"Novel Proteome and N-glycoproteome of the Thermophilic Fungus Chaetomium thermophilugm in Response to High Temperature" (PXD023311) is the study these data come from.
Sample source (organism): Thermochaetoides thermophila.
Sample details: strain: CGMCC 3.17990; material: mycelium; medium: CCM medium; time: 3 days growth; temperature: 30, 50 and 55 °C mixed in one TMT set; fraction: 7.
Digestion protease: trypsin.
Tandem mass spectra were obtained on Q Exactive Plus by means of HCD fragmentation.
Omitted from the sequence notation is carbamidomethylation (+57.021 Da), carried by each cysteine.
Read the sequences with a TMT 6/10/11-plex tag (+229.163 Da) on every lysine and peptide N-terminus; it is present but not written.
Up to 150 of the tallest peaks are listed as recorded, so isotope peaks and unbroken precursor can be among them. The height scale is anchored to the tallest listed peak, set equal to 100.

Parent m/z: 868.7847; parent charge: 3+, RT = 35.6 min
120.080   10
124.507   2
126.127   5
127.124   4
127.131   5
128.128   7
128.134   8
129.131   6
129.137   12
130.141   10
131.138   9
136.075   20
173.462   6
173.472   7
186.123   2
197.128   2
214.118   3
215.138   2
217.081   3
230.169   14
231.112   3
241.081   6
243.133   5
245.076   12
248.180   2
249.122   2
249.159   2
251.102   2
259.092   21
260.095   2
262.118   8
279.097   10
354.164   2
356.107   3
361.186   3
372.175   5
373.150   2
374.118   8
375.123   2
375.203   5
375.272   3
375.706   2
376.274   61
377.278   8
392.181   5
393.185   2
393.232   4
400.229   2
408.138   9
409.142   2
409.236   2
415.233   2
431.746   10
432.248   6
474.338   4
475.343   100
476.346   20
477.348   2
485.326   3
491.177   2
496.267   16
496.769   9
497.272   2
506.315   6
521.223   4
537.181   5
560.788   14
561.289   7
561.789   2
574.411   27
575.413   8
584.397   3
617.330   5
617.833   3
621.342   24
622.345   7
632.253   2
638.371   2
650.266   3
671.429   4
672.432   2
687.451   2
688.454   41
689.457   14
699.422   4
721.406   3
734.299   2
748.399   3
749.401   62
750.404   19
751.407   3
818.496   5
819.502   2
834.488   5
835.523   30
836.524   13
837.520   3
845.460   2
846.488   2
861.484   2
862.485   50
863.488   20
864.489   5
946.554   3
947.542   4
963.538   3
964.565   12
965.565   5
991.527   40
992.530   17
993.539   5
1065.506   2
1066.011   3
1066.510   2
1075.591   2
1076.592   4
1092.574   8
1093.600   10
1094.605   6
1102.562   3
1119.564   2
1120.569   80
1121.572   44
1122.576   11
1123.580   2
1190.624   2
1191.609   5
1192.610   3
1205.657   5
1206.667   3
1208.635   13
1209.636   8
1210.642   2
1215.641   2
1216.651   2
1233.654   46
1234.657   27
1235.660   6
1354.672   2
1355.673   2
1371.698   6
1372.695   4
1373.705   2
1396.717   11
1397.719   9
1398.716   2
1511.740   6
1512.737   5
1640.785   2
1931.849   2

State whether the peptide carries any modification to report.
None.

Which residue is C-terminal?
Lysine (K)

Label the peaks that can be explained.
y1 +K at 376.27, y2 +V at 475.34, y3 +V at 574.41, y4 +N at 688.45, y5 +F at 835.52, y6 +E at 964.57, y7 +E at 1093.60, y8 +D at 1208.64, y9 +Y at 1371.70, b1 +Y at 393.23, b2 +L at 506.32, b3 +D at 621.34, b4 +Q at 749.40, b5 +I at 862.49, b6 +E at 991.53, b7 +E at 1120.57, b8 +L at 1233.65, b9 +Y at 1396.72, b10 +D at 1511.74, b11 +E at 1640.79, y4-NH3 at 671.43, y5-NH3 at 818.50, y6-H2O at 946.55, y6-NH3 at 947.54, y7-H2O at 1075.59, y8-H2O at 1190.62, y8-NH3 at 1191.61, y9-NH3 at 1354.67, b5-NH3 at 845.46, b7-H2O at 1102.56, b8-H2O at 1215.64, a4 at 721.41, a5 at 834.49, a6 at 963.54, a7 at 1092.57, a8 at 1205.66, internal NV-CO at 186.12, internal NV at 214.12, internal IE-CO at 215.14, internal DE-CO at 217.08, internal EE-H2O at 241.08, internal IE at 243.13, internal DE at 245.08, internal YD-CO at 251.10, internal EE at 259.09, internal FN at 262.12, internal YD at 279.10, internal IEE-H2O at 354.16, internal DEE-H2O at 356.11, internal FNV at 361.19, internal IEE at 372.18, internal DEE at 374.12, internal LYD at 392.18, internal YDE at 408.14, internal ELYD at 521.22, internal YDEE at 537.18, immonium F at 120.08, immonium Y at 136.08, tag ion at 230.17, reporter at 126.13, reporter at 127.12, reporter at 127.13, reporter at 128.13, reporter at 128.13, reporter at 129.13, reporter at 129.14, reporter at 130.14, reporter at 131.14, internal EE 13C at 260.10, internal DEE 13C at 375.12, y1 13C at 377.28, internal LYD 13C at 393.19, internal YDE 13C at 409.14, y2 13C at 476.35, y2 13C2 at 477.35, y3 13C at 575.41, b3 13C at 622.35, y4-NH3 13C at 672.43, y4 13C at 689.46, b4 13C at 750.40, b4 13C2 at 751.41, y5-NH3 13C at 819.50, y5 13C at 836.52, y5 13C2 at 837.52, b5 13C at 863.49, b5 13C2 at 864.49, y6 13C at 965.57, b6 13C at 992.53, b6 13C2 at 993.54, y7 13C at 1094.61, b7 13C at 1121.57, b7 13C2 at 1122.58, b7 13C3 at 1123.58, y8-NH3 13C at 1192.61, a8 13C at 1206.67, y8 13C at 1209.64, y8 13C2 at 1210.64, b8-H2O 13C at 1216.65, b8 13C at 1234.66, b8 13C2 at 1235.66, y9-NH3 13C at 1355.67, y9 13C at 1372.70, y9 13C2 at 1373.71, b9 13C at 1397.72, b9 13C2 at 1398.72, b10 13C at 1512.74

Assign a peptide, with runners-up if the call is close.
YLDQIEELYDEEFNVVK 0.99

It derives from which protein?
Arsenite translocating ATPase-like protein (CTHT_0061710, G0SFE0, Chaetomium thermophilum), residues 294 to 310.

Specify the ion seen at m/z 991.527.
Assignment for m/z 991.527: b6, i.e. the first 6 residues (YLDQIE), charge 1+.